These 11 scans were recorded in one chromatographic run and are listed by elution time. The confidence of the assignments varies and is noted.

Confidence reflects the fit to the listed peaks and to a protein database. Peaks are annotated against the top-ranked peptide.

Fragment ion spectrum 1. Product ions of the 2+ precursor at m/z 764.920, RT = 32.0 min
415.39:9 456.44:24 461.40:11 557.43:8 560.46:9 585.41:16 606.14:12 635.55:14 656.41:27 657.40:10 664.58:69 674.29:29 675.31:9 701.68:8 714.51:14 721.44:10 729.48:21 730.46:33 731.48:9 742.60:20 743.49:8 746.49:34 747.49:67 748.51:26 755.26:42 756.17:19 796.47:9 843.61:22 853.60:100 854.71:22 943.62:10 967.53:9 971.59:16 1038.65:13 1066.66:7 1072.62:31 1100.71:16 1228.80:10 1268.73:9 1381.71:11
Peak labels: 456.44 y4; 585.41 y5; 714.51 y6; 843.61 y7; 971.59 y8; 1100.71 y9; 1228.80 y10; 664.58 y11²⁺; 557.43 b5; 943.62 b8; 1072.62 b9; 1268.73 b11; 1381.71 b12; 796.47 b7-H2O; 755.26 precursor-H2O²⁺
ID: TVVQEKEEEPVIK selected as M+1
Match confidence: firm, 99%
Other contenders: none
Modified residues: none | Chemical formula: C67H114N16O24 | Theoretical neutral mass: 1526.8192 Da | Intensity explained: 36% | Bonds covered: 10 of 12 | Organism: Mus musculus

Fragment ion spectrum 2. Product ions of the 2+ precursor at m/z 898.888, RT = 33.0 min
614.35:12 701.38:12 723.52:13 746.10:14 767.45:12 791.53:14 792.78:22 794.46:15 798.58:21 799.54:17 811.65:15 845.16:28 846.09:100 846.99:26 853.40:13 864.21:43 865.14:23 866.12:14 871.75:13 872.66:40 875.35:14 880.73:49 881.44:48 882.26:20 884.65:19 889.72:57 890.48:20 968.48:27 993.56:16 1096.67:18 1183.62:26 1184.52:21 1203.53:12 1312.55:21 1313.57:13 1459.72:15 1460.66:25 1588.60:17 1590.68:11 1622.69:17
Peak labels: 723.52 y6; 794.46 y7; 968.48 y8; 1096.67 y9; 1183.62 y10; 1312.55 y11; 1459.72 y12; 1588.60 y13; 614.35 b5; 701.38 b6; 1622.69 b14; 889.72 precursor-H2O²⁺; 1313.57 y11 M+1
ID: HAEFESQC[Propionamide]AQYAADR
Match confidence: fair, 70%
Other contenders: none

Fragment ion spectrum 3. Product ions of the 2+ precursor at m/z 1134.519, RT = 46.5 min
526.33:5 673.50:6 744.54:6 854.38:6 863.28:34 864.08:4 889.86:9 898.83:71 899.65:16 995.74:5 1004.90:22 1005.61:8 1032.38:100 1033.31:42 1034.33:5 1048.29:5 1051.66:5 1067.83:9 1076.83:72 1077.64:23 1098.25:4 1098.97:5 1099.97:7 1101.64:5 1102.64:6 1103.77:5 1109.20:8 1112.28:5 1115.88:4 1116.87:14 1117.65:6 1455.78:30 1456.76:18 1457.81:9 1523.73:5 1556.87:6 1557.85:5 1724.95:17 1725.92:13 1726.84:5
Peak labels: 526.33 y4; 673.50 y5; 744.54 y6; 1101.64 y9; 1455.78 y12; 1556.87 y13; 1724.95 y15; 863.28 y15²⁺; 898.83 y16²⁺; 1004.90 y18²⁺; 1048.29 y19²⁺; 1076.83 y20²⁺; 1523.73 b15; 995.74 y18-H2O²⁺; 1067.83 y20-H2O²⁺; 1456.76 y12 M+1; 1557.85 y13 M+1; 1725.92 y15 M+1
ID: DGSPDAPATPEKEEVAFSEYK selected as M+1
Match confidence: firm, 99%
Other contenders: none
Modified residues: none | Chemical formula: C99H147N23O38 | Theoretical neutral mass: 2266.0277 Da | Intensity explained: 53% | Bonds covered: 11 of 20 | Organism: Mus musculus

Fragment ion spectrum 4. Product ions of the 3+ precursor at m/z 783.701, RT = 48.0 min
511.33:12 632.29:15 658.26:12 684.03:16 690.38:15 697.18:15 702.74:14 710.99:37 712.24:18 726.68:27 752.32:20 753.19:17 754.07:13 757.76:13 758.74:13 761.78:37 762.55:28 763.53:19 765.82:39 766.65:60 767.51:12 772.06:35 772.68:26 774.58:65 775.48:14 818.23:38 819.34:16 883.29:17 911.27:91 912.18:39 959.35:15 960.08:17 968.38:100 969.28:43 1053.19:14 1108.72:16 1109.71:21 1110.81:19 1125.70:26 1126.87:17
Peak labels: 690.38 y6; 632.29 y11²⁺; 710.99 y13²⁺; 761.78 y14²⁺; 818.23 y15²⁺; 911.27 y17²⁺; 968.38 y18²⁺; 959.35 b18²⁺ or y18-H2O²⁺
ID: ENGIN[Deamidated]GELTSADRETAEEVSAR
Match confidence: tentative, 55%
Other contenders: EN[Deamidated]GINGELTSADRETAEEVSAR (speculative, 20%)
Same sequence; the site is what is uncertain.

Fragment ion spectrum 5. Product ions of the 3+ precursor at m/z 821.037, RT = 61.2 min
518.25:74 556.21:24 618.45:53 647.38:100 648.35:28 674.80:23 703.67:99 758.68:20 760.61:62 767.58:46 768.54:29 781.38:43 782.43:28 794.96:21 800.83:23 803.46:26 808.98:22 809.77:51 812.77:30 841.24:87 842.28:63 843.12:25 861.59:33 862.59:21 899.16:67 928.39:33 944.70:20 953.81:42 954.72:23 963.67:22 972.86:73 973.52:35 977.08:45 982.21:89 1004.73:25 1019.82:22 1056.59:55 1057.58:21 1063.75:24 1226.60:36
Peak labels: 518.25 y5; 647.38 y6; 760.61 y7; 861.59 y8; 618.45 y11²⁺; 674.80 y12²⁺; 703.67 y13²⁺; 767.58 y14²⁺; 841.24 y15²⁺; 953.81 y17²⁺; 982.21 y18²⁺; 1063.75 y19²⁺; 556.21 b5; 781.38 b7; 928.39 b8; 1056.59 b9; 1226.60 b11; 800.83 b14²⁺; 972.86 b17²⁺; 944.70 y17-H2O²⁺; 899.16 b16-H2O²⁺; 963.67 b17-H2O²⁺; 648.35 y6 M+1; 782.43 b7 M+1; 862.59 y8 M+1; 1057.58 b9 M+1
ID: GYDYGPQFQGIC[Propionamide]EATLEGEQGK
Match confidence: fair, 70%
Other contenders: none

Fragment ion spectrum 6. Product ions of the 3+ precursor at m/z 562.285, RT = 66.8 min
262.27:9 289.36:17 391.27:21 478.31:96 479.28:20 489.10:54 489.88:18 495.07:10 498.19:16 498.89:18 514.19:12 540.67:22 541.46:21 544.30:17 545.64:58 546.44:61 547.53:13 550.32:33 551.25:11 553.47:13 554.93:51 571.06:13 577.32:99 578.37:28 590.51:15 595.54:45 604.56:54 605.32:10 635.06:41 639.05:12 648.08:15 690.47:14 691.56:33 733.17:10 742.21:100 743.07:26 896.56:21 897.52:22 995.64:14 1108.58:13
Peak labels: 262.27 y2; 391.27 y3; 478.31 y4; 577.32 y5; 289.36 y5²⁺; 690.47 y6; 514.19 y9²⁺; 571.06 y10²⁺; 635.06 y11²⁺; 691.56 y12²⁺; 742.21 y13²⁺; 995.64 b9; 498.19 b9²⁺; 1108.58 b10; 554.93 b10²⁺; 604.56 b11²⁺; 648.08 b12²⁺; 733.17 y13-H2O²⁺; 595.54 b11-H2O²⁺; 639.05 b12-H2O²⁺; 479.28 y4 M+1; 578.37 y5 M+1
ID: SDTLQISDLLVSESR plus a sodium ion in place of a proton (+21.982 Da), site not determined
Match confidence: good, 90%
Other contenders: none
Organism: Mus musculus

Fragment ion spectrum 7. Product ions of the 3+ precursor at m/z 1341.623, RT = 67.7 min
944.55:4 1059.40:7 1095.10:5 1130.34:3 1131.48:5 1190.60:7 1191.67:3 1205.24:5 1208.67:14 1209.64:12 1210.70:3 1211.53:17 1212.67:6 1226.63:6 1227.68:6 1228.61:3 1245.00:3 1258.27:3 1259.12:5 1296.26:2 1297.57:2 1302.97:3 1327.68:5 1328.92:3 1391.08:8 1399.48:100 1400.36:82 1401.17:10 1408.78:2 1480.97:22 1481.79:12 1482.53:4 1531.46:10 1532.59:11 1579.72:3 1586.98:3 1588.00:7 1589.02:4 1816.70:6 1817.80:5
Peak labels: 1245.00 y23²⁺; 1399.48 y26²⁺; 1480.97 y27²⁺; 1531.46 y28²⁺; 1588.00 y29²⁺; 1226.63 b11; 1208.67 b11-H2O; 1209.64 b11-H2O M+1
ID: TYGAPETELTYPPNMVAAPLAEEEHVSSATSITEC[Carbamidomethyl]D[Methyl]K
Match confidence: speculative, 10%
Other contenders: TYGAPETELTYPPNMVAAPLAE[Methyl]EEHVSSATSITEC[Carbamidomethyl]DK (speculative, 5%); TYGAPETELTYPPNMVAAPLAEE[Methyl]EHVSSATSITEC[Carbamidomethyl]DK (speculative, 5%); TYGAPETELTYPPNMVAAPLAEEE[Methyl]HVSSATSITEC[Carbamidomethyl]DK (speculative, 5%)
Same sequence; the site is what is uncertain.

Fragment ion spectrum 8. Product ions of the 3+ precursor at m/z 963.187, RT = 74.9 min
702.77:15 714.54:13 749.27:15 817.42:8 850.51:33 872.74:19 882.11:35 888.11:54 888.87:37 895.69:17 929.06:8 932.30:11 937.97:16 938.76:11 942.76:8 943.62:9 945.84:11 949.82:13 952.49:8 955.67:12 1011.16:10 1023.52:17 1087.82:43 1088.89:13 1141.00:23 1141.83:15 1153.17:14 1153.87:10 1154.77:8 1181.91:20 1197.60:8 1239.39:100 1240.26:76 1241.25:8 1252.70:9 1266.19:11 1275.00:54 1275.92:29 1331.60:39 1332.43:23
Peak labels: 872.74 y9; 943.62 y10; 702.77 y14²⁺; 817.42 y16²⁺; 1023.52 y20²⁺; 1153.17 y22²⁺; 1181.91 y23²⁺; 1239.39 y24²⁺; 1275.00 y25²⁺; 850.51 y25³⁺; 1331.60 y26²⁺; 888.11 y26³⁺; 942.76 b9; 714.54 y7 or b7; 1087.82 y21²⁺ or b21²⁺
ID: LLLAN[Deamidated]GMEVALQTEPHLLAGTVNPTVGK
Match confidence: fair, 80%
Other contenders: LLLANGMEVALQ[Deamidated]TEPHLLAGTVNPTVGK (speculative, 5%)
Same sequence; the site is what is uncertain.
Organism: Mus musculus

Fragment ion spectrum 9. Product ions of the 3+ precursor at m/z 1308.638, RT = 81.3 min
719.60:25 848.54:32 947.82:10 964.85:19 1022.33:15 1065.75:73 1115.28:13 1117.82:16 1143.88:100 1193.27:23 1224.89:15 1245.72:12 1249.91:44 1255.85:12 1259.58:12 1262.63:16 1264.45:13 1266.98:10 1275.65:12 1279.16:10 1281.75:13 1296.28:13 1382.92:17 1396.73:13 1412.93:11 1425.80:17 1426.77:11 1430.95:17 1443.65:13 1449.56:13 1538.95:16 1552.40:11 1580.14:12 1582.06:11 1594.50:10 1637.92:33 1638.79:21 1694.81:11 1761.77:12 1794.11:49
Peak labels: 719.60 y6; 848.54 y7; 947.82 y8; 1117.82 y10; 1430.95 y13; 964.85 y18²⁺; 1022.33 y19²⁺; 1065.75 y20²⁺; 1115.28 y21²⁺; 1143.88 y22²⁺; 1193.27 y23²⁺; 1249.91 y24²⁺; 1761.77 y34²⁺; 1262.63 b13; 1425.80 b14; 1538.95 b15; 1794.11 b18; 1275.65 b26²⁺; 1412.93 y13-H2O; 1266.98 b26-H2O²⁺; 1245.72 b13-NH3 or y11; 1426.77 b14 M+1
ID: ALC[Carbamidomethyl]GFTEAAAQAAYLVGVSDPNSQAGQQGLVEPTQFAR selected as M+1
Match confidence: tentative, 45%
Other contenders: ALC[Carbamidomethyl]GFTEAAAQAAYLVGVSDPN[Deamidated]SQAGQQGLVEPTQFAR (speculative, 25%); ALC[Carbamidomethyl]GFTEAAAQAAYLVGVSDPNSQ[Deamidated]AGQQGLVEPTQFAR (speculative, 10%)
Organism: Mus musculus

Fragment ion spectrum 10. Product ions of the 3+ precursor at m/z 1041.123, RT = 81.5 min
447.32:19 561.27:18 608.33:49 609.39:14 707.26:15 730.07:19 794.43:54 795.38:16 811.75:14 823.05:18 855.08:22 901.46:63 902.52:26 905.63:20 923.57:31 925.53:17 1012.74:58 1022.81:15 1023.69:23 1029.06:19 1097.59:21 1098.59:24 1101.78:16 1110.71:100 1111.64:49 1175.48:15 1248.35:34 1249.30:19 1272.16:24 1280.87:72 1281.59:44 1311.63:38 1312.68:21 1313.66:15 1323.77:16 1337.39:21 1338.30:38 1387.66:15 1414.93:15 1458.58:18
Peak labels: 608.33 y5; 794.43 y7; 923.57 y8; 1311.63 y11; 730.07 y12²⁺; 811.75 y13²⁺; 855.08 y14²⁺; 1012.74 y17²⁺; 1110.71 y19²⁺; 1175.48 y20²⁺; 1280.87 y22²⁺; 447.32 b4; 561.27 b5; 901.46 b8; 1097.59 b10; 905.63 b16²⁺; 1101.78 y19-H2O²⁺; 1281.59 b12-H2O; 823.05 b15-H2O²⁺; 1248.35 b22-H2O²⁺; 707.26 b13²⁺ or y6; 1458.58 y12 or y25²⁺; 609.39 y5 M+1; 795.38 y7 M+1; 902.52 b8 M+1; 1312.68 y11 M+1
ID: GM[Oxidation]LENPNEPVSDLSYFDC[Carbamidomethyl]IESVMENSK selected as M+1
Match confidence: good, 95%
Other contenders: none
Modified residues: oxidation on M2 and carbamidomethylation on C18 | Chemical formula: C131H202N32O50S3 | Theoretical neutral mass: 3119.3410 Da | Intensity explained: 73% | Bonds covered: 12 of 26 | Organism: Mus musculus

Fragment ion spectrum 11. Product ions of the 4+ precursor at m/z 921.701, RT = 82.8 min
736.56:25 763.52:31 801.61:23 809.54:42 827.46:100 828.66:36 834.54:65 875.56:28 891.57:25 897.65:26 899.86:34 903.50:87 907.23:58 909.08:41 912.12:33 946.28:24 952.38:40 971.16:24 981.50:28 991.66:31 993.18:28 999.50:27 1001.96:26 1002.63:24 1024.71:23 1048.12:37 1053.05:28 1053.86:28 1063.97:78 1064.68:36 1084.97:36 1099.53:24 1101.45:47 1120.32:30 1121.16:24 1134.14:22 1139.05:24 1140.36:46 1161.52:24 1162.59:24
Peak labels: 763.52 y8; 834.54 y9; 907.23 y18²⁺; 971.16 y19²⁺; 1063.97 y21²⁺; 827.46 b7; 991.66 b17²⁺; 1002.63 y11-H2O; 828.66 b7 M+1
ID: LWAETLLPEDC[Carbamidomethyl]LLGEQIC[Carbamidomethyl]ETTTSSVASNLSSAGK selected as M+3
Match confidence: tentative, 60%
Other contenders: none

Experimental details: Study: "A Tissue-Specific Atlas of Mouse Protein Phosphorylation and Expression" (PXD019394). Sample: Mus musculus. Part of a tissue atlas of mouse protein expression and phosphorylation across nine tissues. These runs hold brain protein expression profiled by GeLC-MS, with 12 gel slices, and testis phosphoproteome profiled by SCX fractionation and IMAC enrichment, with 12 fractions each injected twice. Sample conditions: run type: fraction series; material: brain; extract: whole proteome, in-gel tryptic digest; fraction: 2. Digested with trypsin. Instrument = LTQ Orbitrap; fragmentation = CID. Expect fragment mass errors of up to 0.5 m/z.